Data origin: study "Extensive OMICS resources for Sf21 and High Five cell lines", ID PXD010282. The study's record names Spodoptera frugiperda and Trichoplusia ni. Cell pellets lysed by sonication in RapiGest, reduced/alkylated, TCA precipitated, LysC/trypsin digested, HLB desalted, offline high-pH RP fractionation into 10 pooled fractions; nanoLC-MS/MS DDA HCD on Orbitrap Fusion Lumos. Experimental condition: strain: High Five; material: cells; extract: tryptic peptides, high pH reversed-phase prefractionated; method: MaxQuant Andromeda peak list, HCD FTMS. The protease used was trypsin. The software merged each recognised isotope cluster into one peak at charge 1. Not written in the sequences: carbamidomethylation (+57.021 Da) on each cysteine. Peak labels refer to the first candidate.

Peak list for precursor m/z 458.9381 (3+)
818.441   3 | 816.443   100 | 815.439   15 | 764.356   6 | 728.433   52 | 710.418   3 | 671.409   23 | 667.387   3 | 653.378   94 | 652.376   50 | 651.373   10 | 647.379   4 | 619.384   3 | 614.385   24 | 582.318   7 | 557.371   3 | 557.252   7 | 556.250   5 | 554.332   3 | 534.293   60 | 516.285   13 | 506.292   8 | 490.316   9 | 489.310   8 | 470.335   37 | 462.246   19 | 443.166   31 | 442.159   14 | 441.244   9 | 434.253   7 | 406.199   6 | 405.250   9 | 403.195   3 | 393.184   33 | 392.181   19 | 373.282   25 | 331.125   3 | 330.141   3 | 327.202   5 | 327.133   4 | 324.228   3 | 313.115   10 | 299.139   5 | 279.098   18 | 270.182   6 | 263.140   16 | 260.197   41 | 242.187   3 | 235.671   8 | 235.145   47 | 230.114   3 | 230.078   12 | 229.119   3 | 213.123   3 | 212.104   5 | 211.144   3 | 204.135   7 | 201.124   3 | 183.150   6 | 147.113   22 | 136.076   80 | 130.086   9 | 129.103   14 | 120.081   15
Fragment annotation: 147.11 [y1]; 260.20 [y2]; 373.28 [y3]; 470.34 [y4]; 235.67 [y4^2]; 557.37 [y5]; 614.39 [y6]; 671.41 [y7]; 728.43 [y8]; 405.25 [b3]; 534.29 [b4]; 647.38 [b5]; 818.44 [b8]; 129.10 [y1-H2O]; 130.09 [y1-NH3]; 242.19 [y2-H2O]; 270.18 [y5-H2O^2]; 327.20 [y7-H2O^2]; 710.42 [y8-H2O]; 516.29 [b4-H2O]; 619.38 [a5]; 324.23 [int PIL]; 406.20 [int YLE]; 136.08 [imm(Y)]
Best match: KYLEIGGGSPILK (0.99)
Formula: C64H107N15O18
Monoisotopic mass: 1373.7919 Da
Precursor mass error: +0.4 ppm
Intensity explained: 42%
Backbone bonds with an ion: 10 of 12
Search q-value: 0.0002
Protein match: Ferrochelatase (LOC113508950, A0A7E5X5E8)
Taxon: Trichoplusia ni
Measured neutral mass: 1373.792 Da